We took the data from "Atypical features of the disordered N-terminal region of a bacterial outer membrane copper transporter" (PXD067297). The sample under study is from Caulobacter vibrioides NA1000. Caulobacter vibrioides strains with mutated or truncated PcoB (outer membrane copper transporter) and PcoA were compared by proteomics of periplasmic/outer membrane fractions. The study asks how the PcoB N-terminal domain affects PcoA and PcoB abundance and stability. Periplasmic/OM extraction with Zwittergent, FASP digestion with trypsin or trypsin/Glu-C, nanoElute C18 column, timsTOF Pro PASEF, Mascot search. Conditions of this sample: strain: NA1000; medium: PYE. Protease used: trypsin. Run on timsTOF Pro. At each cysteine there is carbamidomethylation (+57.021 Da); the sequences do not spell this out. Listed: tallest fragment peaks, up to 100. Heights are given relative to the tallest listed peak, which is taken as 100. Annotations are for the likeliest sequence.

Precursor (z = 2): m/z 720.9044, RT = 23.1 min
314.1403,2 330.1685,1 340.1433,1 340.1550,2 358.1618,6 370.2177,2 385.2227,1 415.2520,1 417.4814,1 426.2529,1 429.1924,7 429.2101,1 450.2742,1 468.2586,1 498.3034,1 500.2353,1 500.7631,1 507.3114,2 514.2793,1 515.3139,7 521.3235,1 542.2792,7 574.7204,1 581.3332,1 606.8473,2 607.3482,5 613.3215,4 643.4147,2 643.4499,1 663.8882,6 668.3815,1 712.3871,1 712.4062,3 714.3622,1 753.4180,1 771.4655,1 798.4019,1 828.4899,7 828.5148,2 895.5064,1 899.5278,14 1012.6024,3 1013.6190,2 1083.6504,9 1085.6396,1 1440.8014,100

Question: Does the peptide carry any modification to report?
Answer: Yes, namely deamidation on Q3.

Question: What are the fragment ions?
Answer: y5 at 515.31; y6 at 643.41; y7 at 771.47; y8 at 828.49; y9 at 899.53; y9++ at 450.27; y10 at 1012.60; y11 at 1083.65; y12++ at 606.85; b3 at 358.16; b4 at 429.19; b5 at 542.28; b6 at 613.32; b8 at 798.40; y10-NH3++ at 498.30; b3-H2O at 340.16; a3 at 330.17; prec-NH3++ at 712.39; prec at 1440.80

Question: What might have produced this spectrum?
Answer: DLQ[Deamidated]AIAGQKPVATK
Assignment confidence: high, 99%
Competing matches: nothing close